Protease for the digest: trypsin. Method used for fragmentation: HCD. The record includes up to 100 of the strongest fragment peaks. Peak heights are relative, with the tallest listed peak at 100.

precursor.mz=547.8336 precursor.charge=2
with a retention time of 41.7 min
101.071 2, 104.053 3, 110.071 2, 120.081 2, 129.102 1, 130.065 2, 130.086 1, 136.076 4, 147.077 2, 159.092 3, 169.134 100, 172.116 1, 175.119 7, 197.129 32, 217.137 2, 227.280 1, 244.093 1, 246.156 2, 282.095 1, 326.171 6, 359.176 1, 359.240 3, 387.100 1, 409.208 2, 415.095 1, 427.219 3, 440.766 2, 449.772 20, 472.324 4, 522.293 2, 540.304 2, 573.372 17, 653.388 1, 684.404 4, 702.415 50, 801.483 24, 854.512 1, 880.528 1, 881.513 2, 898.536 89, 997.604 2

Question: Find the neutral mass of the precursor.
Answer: Applying (m/z − 1.00728) × 2 yields 1093.653 Da.

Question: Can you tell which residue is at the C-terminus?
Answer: Arginine (R)

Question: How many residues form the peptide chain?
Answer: Its length is 10 residues.

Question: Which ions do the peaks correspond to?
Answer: 169.134 (a2) | 175.119 (y1) | 197.129 (b2) | 246.156 (y2) | 326.171 (internal-PVE) | 359.240 (y3) | 427.219 (internal-PVET) | 440.766 (y8-18^2) | 449.772 (y8^2) | 472.324 (y4) | 522.293 (b5) | 540.304 (internal-PVETL) | 573.372 (y5) | 653.388 (internal-PVETLL) | 684.404 (y6-18) | 702.415 (y6) | 801.483 (y7) | 880.528 (y8-18) | 881.513 (y8-17) | 898.536 (y8) | 997.604 (y9)

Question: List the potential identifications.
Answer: PVPVETLLAR (0.99)

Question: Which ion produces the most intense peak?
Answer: m/z 169.134 corresponds to a2, i.e. the first 2 residues (PV), charge 1+, minus CO.

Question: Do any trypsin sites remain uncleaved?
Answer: None were missed.

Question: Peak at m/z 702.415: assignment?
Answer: Peak m/z 702.415 -> y6: the last 6 residues (ETLLAR), charge 1+.